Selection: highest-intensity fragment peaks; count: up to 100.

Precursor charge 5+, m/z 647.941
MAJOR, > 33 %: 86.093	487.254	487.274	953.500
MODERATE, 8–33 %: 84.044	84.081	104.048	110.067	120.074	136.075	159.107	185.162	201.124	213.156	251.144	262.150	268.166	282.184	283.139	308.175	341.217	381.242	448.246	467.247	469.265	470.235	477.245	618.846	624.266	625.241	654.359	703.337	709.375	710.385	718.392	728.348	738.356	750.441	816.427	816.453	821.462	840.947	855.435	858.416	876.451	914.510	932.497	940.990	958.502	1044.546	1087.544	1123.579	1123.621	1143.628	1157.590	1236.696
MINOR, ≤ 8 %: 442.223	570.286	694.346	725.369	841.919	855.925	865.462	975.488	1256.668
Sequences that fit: {"VLSVC[Carbamidomethyl]SSNKPAIVEAGGMQALGLHLTDPSQR": 0.90}
Share of listed intensity explained: 36%
Measured neutral mass: 3234.669 Da
Marked peaks: 84.044 (Imm-E-H2O); 84.081 (Imm-K-NH3); 185.162 (a2); 213.156 (b2); 282.184 (b3-H2O); 308.175 (int. GLH); 381.242 (b4-H2O); 470.235 (y4-NH3); 477.245 (y8^2); 487.254 (y4); 618.846 (y11^2); 654.359 (y12^2); 703.337 (y6); 709.375 (y13-H2O^2); 718.392 (y13^2); 816.427 (y7); 876.451 (y17^2); 975.488 (b9); 1123.579 (y10); 1256.668 (b12)

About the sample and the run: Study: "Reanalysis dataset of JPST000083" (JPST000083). Sample from Homo sapiens. Sample conditions: strain: 414C2 induced pluripotent stem cell line; material: cells. Protease: trypsin. Source instrument: TripleTOF 5600.